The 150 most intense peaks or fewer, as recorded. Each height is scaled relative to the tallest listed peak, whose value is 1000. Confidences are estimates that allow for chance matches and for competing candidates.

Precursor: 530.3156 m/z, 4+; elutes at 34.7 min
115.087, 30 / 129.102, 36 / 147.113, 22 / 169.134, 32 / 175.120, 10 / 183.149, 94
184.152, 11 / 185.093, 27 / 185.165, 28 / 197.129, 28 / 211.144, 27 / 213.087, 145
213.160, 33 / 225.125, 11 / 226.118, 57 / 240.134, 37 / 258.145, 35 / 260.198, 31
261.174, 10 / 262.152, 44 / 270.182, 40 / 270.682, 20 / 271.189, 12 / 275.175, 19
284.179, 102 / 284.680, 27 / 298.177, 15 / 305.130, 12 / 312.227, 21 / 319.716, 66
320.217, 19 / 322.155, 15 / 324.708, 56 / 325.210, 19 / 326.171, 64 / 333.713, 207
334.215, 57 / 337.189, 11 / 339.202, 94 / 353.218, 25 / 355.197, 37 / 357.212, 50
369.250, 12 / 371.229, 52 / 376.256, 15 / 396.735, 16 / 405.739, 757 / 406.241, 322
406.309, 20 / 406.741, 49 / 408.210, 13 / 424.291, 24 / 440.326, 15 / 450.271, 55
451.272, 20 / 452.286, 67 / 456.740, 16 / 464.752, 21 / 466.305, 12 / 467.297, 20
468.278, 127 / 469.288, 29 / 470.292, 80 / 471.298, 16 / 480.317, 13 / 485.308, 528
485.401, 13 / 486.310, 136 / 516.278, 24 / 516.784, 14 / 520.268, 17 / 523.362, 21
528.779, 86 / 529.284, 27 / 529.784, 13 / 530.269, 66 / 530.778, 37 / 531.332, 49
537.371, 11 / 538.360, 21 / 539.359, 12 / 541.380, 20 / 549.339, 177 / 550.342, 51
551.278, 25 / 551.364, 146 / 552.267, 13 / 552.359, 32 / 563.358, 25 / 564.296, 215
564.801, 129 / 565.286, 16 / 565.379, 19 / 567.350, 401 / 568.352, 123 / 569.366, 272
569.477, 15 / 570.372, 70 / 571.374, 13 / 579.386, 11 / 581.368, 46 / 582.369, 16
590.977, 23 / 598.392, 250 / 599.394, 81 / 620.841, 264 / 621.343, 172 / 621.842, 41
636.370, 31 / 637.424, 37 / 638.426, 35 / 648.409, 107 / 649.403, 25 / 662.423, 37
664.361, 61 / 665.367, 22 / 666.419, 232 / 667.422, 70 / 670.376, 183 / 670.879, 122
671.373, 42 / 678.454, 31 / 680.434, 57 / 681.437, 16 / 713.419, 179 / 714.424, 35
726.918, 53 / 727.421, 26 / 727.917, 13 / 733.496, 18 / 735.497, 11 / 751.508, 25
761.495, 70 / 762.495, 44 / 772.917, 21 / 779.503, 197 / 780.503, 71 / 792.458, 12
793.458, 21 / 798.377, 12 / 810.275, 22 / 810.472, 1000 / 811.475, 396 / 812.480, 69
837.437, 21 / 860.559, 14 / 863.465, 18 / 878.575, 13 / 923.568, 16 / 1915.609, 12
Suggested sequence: ELKVPVIVLAQLNRGPESR (0.95)
Chemical formula: C94H164N28O27
Calculated monoisotopic mass: 2117.2321 Da
Cleavages seen: 10 of 18
Organism: Akkermansia muciniphila
Neutral mass: 2117.233 Da
Residues whose order the peaks leave open: E1-K3, V4-P5, A10-Q11, N13-E17
Marked peaks: b_5 = 567.350 | y_11++ = 620.841 | b_6 = 666.419 | y_10++ = 564.296 | b_6++ = 333.713 | b_7 = 779.503 | y_12++ = 670.376 | b_5-H2O = 549.339 | y_11++ M+1 = 621.343 | y_10++ M+1 = 564.801 | b_5 M+1 = 568.352 | y_12++ M+1 = 670.879 | b_6-H2O = 648.409 | b_5++ = 284.179 | b_7 M+1 = 780.503 | b_7-H2O = 761.495 | b_6 M+1 = 667.422 | b_4-H2O = 452.286 | b_6++ M+1 = 334.215 | b_6-H2O++ = 324.708 | y_13++ = 726.918 | b_3 = 371.229 | b_5-H2O M+1 = 550.342 | b_7-H2O M+1 = 762.495 | y_2 = 262.152 | y_11++ M+2 = 621.842 | a_6 = 638.426 | b_5++ M+1 = 284.680 | y_13++ M+1 = 727.421 | b_3-H2O = 353.218 | a_7 = 751.508 | int KVPV = 424.291 | int VIV = 312.227 | y_8++ = 464.752 | b_6-H2O++ M+1 = 325.210 | b_5-H2O++ = 275.175 | y_9-NH3++ = 520.268 | b_8-H2O = 860.559 | y_13++ M+2 = 727.917 | b_8 = 878.575 | y_7++ = 408.210 | a_5 = 539.359 | b_2-H2O = 225.125 | y_1 = 175.120
Probably co-isolated: EKIVVPIPDIPQLK, 3+, precursor 530.33. Ions: y_1 = 147.113 | b_2 = 258.145 | y_2 = 260.198 | y_4 = 485.308 | b_5 = 569.366 | y_5 = 598.392 | y_6 = 713.419 | y_7 = 810.472

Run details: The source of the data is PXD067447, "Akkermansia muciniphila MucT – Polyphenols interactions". The analysed material came from Akkermansia muciniphila ATCC BAA-835. Experimental condition: strain: MucT (ATCC BAA-835); material: cells; medium: basal medium; treatment: vehicle control; time: 21 h. The protease used was trypsin. Instrument used: Orbitrap Exploris 480. Fragmentation used: HCD.